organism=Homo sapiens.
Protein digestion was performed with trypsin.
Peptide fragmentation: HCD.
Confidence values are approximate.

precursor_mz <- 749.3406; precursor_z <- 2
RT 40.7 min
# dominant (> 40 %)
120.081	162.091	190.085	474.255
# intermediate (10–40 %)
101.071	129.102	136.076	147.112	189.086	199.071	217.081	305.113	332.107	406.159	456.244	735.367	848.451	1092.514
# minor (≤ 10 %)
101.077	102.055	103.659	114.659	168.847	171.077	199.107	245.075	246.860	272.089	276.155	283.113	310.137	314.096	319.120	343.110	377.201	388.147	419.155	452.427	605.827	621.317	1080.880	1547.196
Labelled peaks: y1 +K (147.112) | y2 +E (276.155) | y3 +T (377.201) | y4 +P (474.255) | y5 +F (621.317) | y6 +N (735.367) | y7 +L (848.451) | y9 +DE (1092.514) | b1 +[Acetyl]-F (190.085) | b2 +D (305.113) | b3 +T (406.159) | y1-H2O (129.102) | y4-H2O (456.244) | b3-H2O (388.147) | a1 (162.091) | internal DT-CO (189.086) | internal DT-H2O (199.071) | internal PT (199.107) | internal DT (217.081) | internal DE (245.075) | internal DTD-H2O (314.096) | internal DTD (332.107) | Imm-E (102.055) | Imm-F (120.081)
Putative IDs:
1. [Acetyl]-FDTDELNFPTEK, probability 0.99
Elemental formula: C67H96N14O25 | Share of listed intensity explained: 81% | Protein: Sodium/potassium-transporting ATPase subunit alpha-2 (ATP1A2, P50993) | Location: 568-579 | Protein's organism: Homo sapiens | Order not shown by the fragments: D4-E5